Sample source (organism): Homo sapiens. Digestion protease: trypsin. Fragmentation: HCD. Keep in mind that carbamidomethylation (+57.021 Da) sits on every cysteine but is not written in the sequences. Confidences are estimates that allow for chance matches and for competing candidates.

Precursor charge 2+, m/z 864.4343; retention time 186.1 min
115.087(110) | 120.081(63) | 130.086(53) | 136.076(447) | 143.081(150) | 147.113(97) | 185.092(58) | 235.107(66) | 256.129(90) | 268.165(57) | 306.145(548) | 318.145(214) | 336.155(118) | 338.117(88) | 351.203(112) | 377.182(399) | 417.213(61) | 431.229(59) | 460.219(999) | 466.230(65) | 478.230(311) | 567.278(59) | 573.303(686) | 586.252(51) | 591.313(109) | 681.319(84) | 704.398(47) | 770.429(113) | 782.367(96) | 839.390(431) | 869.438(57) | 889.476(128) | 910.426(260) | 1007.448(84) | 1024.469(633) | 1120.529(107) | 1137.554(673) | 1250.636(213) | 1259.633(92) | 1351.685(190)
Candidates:
* (carb)-VYATILNAGTNTDGFK - 99%
PTMs: carbamylation on the N-terminus
Calculated mass: 1726.8526 Da
Precursor error: +0.8 ppm
Bond coverage: 14 of 15
Source protein: Fatty acid synthase (FASN, P49327)
Organism: Homo sapiens
Stretches of unproven order: G14-F15
Fragment matches: y1 = 147.113 | y3 = 351.203 | y4 = 466.230 | y5 = 567.278 | y6 = 681.319 | y7 = 782.367 | y8 = 839.390 | y9 = 910.426 | y10 = 1024.469 | y11 = 1137.554 | y12 = 1250.636 | y13 = 1351.685 | b1 = 143.081 | b2 = 306.145 | b3 = 377.182 | b4 = 478.230 | b5 = 591.313 | b6 = 704.398 | b8 = 889.476 | y1-17 = 130.086 | y10-17 = 1007.448 | y11-17 = 1120.529 | b4-18 = 460.219 | b5-18 = 573.303 | a1 = 115.087 | internal YA = 235.107 | internal YAT-18 = 318.145 | internal YAT = 336.155 | immonium F = 120.081 | immonium Y = 136.076